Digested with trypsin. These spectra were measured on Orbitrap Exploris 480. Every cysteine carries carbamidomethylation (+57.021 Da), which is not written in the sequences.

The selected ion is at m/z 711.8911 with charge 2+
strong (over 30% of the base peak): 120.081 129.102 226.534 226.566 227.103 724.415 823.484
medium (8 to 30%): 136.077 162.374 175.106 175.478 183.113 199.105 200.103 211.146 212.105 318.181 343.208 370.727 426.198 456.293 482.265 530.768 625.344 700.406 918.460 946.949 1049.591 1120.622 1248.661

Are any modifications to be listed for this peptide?
No, none.

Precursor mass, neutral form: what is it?
That works out to 1421.768 Da: (m/z − 1.00728) × 2.

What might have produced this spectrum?
GFIIGHVVPEAQVG (secure, 99%)

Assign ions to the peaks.
823.484 b8; 724.415 b7; 120.081 imm. F; 426.198 internal PEAQ; 1120.622 b11; 1049.591 b10; 625.344 b6; 918.460 y9-NH3; 318.181 b3; 1248.661 b12; 175.106 y2